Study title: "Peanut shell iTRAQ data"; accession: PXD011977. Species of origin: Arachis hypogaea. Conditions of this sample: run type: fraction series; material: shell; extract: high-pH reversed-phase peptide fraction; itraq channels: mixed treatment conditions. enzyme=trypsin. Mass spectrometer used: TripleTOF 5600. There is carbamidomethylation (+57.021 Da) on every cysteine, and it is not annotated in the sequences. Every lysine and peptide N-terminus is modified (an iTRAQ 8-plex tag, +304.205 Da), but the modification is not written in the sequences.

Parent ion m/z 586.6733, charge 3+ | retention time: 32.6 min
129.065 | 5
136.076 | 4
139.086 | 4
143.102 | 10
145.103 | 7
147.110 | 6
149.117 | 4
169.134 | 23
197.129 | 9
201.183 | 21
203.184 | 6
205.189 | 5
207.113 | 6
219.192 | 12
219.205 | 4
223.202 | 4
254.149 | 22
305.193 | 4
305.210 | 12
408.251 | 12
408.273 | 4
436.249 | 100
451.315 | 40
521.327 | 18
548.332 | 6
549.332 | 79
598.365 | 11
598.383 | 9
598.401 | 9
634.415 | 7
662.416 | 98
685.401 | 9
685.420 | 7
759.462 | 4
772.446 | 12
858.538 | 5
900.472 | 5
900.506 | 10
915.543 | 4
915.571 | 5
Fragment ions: y(1) (451.32), y(2) (598.38), y(3) (685.42), y(4) (772.45), y(6) (900.51), b(1) (436.25), b(2) (549.33), b(3) (662.42), b(4) (759.46), b(5) (858.54), b(6) (915.57), a(1) (408.25), a(3) (634.42), internal-GA (129.07), internal-PV-CO (169.13), internal-PV (197.13), internal-PVG (254.15), tag ion (305.21)
Peptide call: MILPVGASSFK (0.99)
Monoisotopic mass: 1757.0371 Da | Precursor error: -22.2 ppm | Observed mass: 1756.998 Da | Specificity: one end was not made by the enzyme | Stretches of unproven order: none